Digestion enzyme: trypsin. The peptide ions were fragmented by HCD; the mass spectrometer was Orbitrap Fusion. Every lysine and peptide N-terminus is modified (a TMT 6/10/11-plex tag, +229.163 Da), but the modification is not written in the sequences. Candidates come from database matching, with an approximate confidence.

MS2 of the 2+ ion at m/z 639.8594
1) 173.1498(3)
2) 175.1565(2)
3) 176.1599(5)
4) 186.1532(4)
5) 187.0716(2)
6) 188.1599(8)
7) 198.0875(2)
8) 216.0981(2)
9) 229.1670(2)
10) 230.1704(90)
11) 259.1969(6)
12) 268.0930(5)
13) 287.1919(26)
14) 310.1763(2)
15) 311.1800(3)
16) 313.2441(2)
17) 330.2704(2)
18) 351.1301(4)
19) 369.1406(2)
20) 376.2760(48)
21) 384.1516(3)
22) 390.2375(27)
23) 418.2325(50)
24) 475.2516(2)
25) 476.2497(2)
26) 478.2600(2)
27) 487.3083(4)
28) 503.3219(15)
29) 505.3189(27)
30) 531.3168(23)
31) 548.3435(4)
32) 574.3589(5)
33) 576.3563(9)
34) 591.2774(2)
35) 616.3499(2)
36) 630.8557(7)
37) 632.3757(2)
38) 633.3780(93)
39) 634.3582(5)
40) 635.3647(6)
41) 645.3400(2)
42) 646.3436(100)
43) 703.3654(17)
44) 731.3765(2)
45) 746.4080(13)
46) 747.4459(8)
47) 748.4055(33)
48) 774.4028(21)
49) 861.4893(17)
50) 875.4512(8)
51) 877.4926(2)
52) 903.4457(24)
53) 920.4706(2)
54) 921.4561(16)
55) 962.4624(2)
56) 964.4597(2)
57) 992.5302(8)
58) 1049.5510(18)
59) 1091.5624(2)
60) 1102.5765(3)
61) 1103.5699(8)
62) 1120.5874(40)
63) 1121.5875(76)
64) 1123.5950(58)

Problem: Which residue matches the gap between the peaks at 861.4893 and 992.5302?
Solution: The match is methionine (M): gap 131.0409, residue mass 131.0405.

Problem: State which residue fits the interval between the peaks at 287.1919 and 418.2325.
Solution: That is a gap of 131.0406, so it matches methionine (M) (residue mass 131.0405).

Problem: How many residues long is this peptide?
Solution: 8 residues in total.

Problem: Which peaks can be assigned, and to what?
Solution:
m/z 646.3436: b4+
m/z 633.3780: y4+
m/z 230.1704: whole tag
m/z 418.2325: b2+
m/z 376.2760: y1+
m/z 748.4055: y5+
m/z 390.2375: a2+
m/z 505.3189: y2+
m/z 287.1919: b1+
m/z 903.4457: b7+
m/z 531.3168: b3+
m/z 774.4028: b6+
m/z 861.4893: y6+
m/z 703.3654: b5+
m/z 503.3219: a3+
m/z 746.4080: a6+
m/z 576.3563: y3+
m/z 992.5302: y7+
m/z 875.4512: a7+
m/z 630.8557: precursor-H2O++
m/z 259.1969: a1+
m/z 487.3083: y2-H2O+
m/z 616.3499: y4-NH3+
m/z 731.3765: y5-NH3+

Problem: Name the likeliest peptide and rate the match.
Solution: GMIDGAEK
Certainty: firm

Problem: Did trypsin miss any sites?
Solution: Zero missed sites.